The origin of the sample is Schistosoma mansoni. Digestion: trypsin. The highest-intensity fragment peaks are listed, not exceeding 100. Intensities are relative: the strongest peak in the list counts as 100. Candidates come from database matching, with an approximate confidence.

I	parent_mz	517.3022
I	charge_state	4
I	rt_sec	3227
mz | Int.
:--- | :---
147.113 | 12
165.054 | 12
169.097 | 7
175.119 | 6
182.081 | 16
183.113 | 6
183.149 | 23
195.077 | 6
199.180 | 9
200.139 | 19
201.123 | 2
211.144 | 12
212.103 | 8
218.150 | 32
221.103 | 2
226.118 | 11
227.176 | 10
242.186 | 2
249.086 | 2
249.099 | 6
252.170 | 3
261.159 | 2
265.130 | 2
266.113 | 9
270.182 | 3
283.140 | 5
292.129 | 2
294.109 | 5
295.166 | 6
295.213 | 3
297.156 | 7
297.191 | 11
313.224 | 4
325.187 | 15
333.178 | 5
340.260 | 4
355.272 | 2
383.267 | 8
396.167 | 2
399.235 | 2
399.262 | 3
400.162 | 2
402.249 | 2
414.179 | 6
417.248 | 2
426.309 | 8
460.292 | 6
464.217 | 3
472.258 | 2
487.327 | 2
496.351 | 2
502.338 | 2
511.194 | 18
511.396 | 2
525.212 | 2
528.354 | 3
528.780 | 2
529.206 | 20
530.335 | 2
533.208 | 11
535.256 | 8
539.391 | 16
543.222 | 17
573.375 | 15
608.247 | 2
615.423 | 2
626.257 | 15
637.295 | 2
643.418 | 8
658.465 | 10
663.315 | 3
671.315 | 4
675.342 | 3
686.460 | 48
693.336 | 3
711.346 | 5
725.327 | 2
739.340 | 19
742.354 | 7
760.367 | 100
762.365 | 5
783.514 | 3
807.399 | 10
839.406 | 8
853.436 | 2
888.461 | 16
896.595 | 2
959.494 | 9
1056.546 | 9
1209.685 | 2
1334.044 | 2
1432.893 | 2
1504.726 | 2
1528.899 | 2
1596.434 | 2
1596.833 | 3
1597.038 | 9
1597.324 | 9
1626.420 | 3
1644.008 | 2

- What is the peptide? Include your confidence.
  AKLILFPLNPAKPQAMDAK (prob. 99%)

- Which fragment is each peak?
  y1+ 147.11
y2+ 218.15
y3+ 333.18
y4+ 464.22
y5+ 535.26
y6+ 663.32
y7+ 760.37
y8+ 888.46
y9+ 959.49
y10+ 1056.55
y10++ 528.78
b2+ 200.14
b3+ 313.22
b4+ 426.31
b5+ 539.39
b6+ 686.46
b7+ 783.51
b8+ 896.60
y2-NH3+ 201.12
y7-H2O+ 742.35
b2-NH3+ 183.11
b3-H2O+ 295.21
a5+ 511.40
a6+ 658.47
internal NPA 283.14
internal PQA 297.16
internal PAK 297.19
internal PLN 325.19
internal LIL 340.26
internal KLI 355.27
internal FPLN 472.26
internal LILF 487.33
internal PQAMD 543.22

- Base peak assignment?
  m/z: 760.367 | Ion: y7+ | Description: the last 7 residues (PQAMDAK), charge 1+